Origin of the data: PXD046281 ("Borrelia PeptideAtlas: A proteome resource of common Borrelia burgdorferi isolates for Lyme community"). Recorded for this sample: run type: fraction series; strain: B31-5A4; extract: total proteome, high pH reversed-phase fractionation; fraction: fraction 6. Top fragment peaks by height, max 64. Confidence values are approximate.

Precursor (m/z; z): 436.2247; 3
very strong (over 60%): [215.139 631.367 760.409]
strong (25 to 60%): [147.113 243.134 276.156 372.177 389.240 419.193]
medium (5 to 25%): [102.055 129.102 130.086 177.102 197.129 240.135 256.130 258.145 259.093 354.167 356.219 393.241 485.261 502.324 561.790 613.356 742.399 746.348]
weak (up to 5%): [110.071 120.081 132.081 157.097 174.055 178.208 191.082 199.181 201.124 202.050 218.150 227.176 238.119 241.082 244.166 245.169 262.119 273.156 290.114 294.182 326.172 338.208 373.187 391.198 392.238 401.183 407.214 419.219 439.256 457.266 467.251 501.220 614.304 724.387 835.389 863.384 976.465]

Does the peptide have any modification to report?
Yes (oxidation on M6).

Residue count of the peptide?
11 residues.

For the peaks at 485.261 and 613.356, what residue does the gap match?
The step is 128.095; lysine (K) has residue mass 128.095 and matches it.

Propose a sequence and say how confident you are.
{"KNIEKM[+15.9949]EAAEK": 0.95}

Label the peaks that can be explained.
ion	m/z
y(1)+	147.113
y(2)+	276.156
b(3)+	356.219
b(4)+	485.261
b(4)++	243.134
b(5)+	613.356
b(6)+	760.409
y(1)-H2O+	129.102
y(1)-NH3+	130.086
y(2)-H2O+	258.145
y(4)-NH3+	401.183
b(3)-H2O+	338.208
b(4)-H2O+	467.251
b(6)-H2O+	742.399
b(6)-NH3++	372.177
a(2)+	215.139
a(4)+	457.266
imm(E)	102.055

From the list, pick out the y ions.
y1 and y2.

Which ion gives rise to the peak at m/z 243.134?
The identity of the m/z 243.134 peak is b(4)++: the first 4 residues (KNIE), charge 2+.

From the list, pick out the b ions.
b3, b4, b5 and b6.

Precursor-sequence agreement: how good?
Error in ppm: -5.8 (calculated m/z 436.2272).